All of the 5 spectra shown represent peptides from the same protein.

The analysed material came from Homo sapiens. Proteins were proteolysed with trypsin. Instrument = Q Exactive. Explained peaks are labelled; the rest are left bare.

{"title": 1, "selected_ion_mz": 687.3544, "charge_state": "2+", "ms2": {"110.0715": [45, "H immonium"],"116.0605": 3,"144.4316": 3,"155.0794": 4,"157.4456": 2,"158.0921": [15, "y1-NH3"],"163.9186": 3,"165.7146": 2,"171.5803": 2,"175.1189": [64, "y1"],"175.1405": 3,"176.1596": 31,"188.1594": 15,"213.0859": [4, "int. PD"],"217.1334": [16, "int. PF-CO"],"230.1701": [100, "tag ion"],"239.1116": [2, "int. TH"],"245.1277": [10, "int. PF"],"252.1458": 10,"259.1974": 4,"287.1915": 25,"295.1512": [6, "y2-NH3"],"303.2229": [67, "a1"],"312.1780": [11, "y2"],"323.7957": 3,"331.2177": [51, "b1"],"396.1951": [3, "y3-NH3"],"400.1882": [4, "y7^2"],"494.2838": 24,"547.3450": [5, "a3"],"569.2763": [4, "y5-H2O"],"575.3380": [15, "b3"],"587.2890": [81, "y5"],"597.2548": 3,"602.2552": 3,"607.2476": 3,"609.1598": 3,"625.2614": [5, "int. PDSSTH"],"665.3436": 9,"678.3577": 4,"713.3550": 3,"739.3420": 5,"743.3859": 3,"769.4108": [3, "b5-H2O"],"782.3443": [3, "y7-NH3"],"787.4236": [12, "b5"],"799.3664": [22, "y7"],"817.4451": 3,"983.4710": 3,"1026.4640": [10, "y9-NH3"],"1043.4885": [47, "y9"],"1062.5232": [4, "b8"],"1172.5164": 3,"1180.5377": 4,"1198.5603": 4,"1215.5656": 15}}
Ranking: {"(tmt)-TPFPDSSTHR": "high, 98%"}

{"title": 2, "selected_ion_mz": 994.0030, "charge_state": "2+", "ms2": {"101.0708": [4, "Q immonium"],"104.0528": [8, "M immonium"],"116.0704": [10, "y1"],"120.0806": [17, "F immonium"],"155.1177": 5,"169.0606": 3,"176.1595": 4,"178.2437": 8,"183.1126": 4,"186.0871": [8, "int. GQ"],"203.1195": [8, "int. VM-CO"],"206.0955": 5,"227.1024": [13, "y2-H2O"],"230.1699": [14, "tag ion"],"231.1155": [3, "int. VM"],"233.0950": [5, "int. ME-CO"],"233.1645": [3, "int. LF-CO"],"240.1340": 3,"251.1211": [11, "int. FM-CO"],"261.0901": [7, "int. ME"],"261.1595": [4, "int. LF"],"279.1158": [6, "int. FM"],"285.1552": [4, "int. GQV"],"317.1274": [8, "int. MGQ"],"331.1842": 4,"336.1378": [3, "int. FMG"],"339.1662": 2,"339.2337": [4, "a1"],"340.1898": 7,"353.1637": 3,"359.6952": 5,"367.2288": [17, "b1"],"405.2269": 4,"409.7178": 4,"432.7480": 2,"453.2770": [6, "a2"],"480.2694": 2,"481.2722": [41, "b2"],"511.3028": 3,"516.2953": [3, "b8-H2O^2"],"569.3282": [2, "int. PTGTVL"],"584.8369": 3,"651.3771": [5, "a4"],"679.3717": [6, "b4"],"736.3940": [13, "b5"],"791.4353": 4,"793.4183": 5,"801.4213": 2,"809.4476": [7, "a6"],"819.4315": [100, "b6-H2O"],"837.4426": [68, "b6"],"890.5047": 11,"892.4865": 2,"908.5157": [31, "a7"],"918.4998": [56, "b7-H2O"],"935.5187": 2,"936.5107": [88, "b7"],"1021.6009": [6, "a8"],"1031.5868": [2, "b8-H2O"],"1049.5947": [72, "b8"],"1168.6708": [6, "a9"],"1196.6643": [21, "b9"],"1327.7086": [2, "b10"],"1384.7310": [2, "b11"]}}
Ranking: {"(tmt)-HNPTGTVLFMGQVMEP": "high, 99%"}

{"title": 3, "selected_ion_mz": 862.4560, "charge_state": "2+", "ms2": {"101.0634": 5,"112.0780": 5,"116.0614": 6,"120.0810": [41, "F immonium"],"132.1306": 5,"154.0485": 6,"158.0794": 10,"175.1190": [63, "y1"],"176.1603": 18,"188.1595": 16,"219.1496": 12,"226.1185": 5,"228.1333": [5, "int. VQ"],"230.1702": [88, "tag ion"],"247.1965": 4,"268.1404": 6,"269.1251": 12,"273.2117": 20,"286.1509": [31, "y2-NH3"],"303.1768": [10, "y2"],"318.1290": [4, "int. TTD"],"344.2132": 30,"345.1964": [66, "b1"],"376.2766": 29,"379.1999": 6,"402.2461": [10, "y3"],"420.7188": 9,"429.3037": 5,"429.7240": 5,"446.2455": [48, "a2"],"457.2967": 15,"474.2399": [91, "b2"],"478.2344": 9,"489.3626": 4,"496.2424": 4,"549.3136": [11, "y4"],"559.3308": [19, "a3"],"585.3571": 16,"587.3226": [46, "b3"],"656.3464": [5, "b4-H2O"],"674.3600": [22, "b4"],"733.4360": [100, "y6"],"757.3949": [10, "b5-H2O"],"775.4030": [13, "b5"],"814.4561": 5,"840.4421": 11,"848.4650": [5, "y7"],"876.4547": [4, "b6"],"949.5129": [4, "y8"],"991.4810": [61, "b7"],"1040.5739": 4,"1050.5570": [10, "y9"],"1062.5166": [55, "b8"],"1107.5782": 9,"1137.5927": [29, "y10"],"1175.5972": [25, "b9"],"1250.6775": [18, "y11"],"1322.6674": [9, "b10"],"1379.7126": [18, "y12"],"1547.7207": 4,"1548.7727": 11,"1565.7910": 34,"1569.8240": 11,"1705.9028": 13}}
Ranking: {"(tmt)-DEISTTDAIFVQR": "high, 99%"}

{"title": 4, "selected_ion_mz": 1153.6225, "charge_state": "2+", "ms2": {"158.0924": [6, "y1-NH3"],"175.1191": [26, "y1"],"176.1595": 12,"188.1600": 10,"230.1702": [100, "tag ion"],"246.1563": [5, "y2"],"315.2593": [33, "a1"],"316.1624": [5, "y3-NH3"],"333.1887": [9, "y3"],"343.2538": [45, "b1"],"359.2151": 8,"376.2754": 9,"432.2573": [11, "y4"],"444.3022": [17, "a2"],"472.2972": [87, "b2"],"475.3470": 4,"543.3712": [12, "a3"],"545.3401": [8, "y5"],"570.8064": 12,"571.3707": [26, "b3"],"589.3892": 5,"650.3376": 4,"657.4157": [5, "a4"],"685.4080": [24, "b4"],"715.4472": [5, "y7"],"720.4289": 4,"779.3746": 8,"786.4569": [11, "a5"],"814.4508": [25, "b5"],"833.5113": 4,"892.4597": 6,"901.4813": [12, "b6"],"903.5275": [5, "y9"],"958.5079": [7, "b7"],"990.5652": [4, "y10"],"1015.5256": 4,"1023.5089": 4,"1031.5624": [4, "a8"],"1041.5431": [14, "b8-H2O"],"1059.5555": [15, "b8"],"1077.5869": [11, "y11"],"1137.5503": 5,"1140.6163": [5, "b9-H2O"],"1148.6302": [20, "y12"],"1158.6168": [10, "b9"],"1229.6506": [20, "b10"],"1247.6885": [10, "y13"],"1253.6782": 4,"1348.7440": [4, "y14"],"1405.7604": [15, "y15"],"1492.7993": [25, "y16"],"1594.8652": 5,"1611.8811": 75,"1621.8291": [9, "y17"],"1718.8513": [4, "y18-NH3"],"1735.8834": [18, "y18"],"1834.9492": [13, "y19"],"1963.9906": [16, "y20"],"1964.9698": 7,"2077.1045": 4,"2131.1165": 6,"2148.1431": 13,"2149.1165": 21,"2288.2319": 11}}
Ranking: {"(tmt)-IEVNESGTVASSSTAVIVSAR": "high, 99%"}

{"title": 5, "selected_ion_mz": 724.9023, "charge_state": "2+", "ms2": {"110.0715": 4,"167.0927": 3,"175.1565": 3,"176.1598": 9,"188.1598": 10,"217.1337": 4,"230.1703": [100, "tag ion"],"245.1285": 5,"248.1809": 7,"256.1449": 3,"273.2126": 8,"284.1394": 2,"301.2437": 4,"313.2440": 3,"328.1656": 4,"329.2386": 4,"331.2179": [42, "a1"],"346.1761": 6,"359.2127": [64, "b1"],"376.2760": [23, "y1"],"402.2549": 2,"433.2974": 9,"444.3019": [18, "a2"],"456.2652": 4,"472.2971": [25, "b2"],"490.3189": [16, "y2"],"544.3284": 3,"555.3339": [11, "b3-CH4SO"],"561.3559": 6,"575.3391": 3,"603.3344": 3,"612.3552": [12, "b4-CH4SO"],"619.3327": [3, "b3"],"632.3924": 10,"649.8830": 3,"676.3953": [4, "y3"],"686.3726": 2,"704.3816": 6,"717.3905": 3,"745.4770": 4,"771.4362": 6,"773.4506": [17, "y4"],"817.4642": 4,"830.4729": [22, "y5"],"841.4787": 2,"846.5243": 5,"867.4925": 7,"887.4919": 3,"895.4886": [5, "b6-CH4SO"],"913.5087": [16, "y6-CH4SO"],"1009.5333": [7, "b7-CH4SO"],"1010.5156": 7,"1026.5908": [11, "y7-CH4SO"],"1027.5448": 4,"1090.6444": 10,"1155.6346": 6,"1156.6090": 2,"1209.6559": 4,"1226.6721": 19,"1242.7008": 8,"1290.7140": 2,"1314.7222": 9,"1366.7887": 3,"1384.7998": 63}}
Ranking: {"(tmt)-ELM(ox)GPWNK(tmt)": "high, 99%"}

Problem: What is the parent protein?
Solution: Plasminogen activator inhibitor 1 (SERPINE1, P05121).

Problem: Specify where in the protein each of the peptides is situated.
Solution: ELMGPWNK (104-111), DEISTTDAIFVQR (112-124), TPFPDSSTHR (200-209), IEVNESGTVASSSTAVIVSAR (349-369), HNPTGTVLFMGQVMEP (387-402).

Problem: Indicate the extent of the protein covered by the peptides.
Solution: The protein has 402 residues and they cover 68 of them (17%).